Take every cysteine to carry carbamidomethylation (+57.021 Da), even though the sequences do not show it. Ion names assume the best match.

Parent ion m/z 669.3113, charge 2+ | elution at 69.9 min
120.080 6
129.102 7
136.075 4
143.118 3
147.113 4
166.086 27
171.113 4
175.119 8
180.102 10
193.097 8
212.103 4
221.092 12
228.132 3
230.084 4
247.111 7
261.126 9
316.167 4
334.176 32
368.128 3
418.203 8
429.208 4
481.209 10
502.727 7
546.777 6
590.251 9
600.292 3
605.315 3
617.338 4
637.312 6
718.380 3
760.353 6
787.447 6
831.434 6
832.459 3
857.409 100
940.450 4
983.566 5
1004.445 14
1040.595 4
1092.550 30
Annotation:
175.119,y1
418.203,y4
590.251,y6
760.353,y8
857.409,y9
429.208,y9^2
1004.445,y10
502.727,y10^2
221.092,b2
334.176,b3
481.209,b4
940.450,y10-64
316.167,b3-18
193.097,a2
637.312,prec-64^2
143.118,internal GL-28
171.113,internal GL
228.132,internal GLG
261.126,internal IM(+15.99)
136.075,Y immonium
Proposed sequence: GYIM(+15.99)PGLGDAGDR
Estimated confidence: high, 99%
Alternatives: none
PTMs: oxidation on M4 | Calculated monoisotopic mass: 1336.6082 Da | Error: -0.1 ppm | Share of listed intensity explained: 64% | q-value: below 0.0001 | Protein match: Uracil phosphoribosyltransferase (upp, Q1MMV8) | Taxon: Rhizobium johnstonii

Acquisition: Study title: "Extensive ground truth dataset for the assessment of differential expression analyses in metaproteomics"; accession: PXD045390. The peptides result from digestion with trypsin. Run on Orbitrap Exploris 480, fragmented with HCD.